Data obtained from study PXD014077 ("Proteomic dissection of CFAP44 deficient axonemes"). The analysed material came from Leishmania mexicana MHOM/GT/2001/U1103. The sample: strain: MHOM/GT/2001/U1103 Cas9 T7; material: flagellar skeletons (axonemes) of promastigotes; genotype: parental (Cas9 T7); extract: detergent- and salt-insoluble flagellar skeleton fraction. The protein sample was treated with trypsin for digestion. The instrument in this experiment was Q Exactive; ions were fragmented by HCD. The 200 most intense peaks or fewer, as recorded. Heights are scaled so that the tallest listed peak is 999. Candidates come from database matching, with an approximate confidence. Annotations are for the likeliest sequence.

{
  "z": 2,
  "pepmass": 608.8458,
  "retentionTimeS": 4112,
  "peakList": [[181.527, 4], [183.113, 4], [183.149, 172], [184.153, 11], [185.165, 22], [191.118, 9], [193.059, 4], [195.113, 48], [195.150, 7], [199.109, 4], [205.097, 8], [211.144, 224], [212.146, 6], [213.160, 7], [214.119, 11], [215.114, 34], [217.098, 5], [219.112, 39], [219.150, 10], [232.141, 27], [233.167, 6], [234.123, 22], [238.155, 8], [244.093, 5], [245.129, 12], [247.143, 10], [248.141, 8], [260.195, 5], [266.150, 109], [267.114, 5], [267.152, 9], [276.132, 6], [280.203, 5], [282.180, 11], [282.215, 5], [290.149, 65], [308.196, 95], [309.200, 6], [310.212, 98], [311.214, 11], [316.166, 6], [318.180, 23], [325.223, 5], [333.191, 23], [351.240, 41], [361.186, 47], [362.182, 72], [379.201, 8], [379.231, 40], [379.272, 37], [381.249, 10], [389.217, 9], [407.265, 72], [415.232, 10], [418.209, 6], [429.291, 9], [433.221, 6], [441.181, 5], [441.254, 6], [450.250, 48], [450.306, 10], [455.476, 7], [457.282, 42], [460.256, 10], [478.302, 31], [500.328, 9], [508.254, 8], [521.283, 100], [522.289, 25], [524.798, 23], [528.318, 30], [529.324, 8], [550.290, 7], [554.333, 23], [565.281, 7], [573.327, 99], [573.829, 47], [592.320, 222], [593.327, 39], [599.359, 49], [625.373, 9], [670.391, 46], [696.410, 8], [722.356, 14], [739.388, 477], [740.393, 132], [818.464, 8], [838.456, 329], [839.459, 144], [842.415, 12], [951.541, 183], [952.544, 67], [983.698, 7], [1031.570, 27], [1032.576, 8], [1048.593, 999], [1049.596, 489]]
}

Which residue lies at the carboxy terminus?
Arginine, R.

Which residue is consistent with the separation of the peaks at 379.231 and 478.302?
The residue matching the gap of 99.071 is valine (V), residue mass 99.068.

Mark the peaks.
232.14 = y2 +GR, 450.25 = y4 +AF, 521.28 = y5 +A, 592.32 = y6 +A, 739.39 = y7 +F, 838.46 = y8 +V, 951.54 = y9 +L, 1048.59 = y10 +P, 524.80 = y10^2, 573.33 = y11^2 +P, 266.15 = b3 +APP, 379.23 = b4 +L, 478.30 = b5 +V, 625.37 = b6 +F, 696.41 = b7 +A, 215.11 = y2-NH3, 362.18 = y3-NH3, 433.22 = y4-NH3, 722.36 = y7-NH3, 1031.57 = y10-NH3, 248.14 = b3-H2O, 238.16 = a3, 351.24 = a4, 450.31 = a5, 183.15 = int. PL-CO, 185.17 = int. LV-CO, 191.12 = int. FA-CO, 195.11 = int. PP, 205.10 = int. FG, 211.14 = int. PL, 213.16 = int. LV, 214.12 = int. AAA, 219.11 = int. FA, 219.15 = int. VF-CO, 247.14 = int. VF, 276.13 = int. AFG, 290.15 = int. FAA, 308.20 = int. PPL, 310.21 = int. PLV, 318.18 = int. VFA, 361.19 = int. FAAA, 389.22 = int. VFAA, 407.27 = int. PPLV, 457.28 = int. PLVF, 528.32 = int. PLVFA, 554.33 = int. PPLVF, 599.36 = int. PLVFAA, 184.15 = int. PL-CO isotope, 212.15 = int. PL isotope, 267.15 = b3 isotope, 309.20 = int. PPL isotope, 311.21 = int. PLV isotope, 522.29 = y5 isotope, 529.32 = int. PLVFA isotope, 573.83 = y11^2 isotope, 593.33 = y6 isotope, 740.39 = y7 isotope, 839.46 = y8 isotope, 952.54 = y9 isotope, 1032.58 = y10-NH3 isotope, 1049.60 = y10 isotope

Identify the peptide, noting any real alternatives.
APPLVFAAAFGR (prob. 0.99)

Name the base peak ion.
The ion y10 accounts for m/z 1048.593: the last 10 residues (PLVFAAAFGR), charge 1+.

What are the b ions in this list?
b3, b4, b5, b6 and b7.

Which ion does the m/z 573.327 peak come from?
m/z 573.327 is y11^2: the last 11 residues (PPLVFAAAFGR), charge 2+.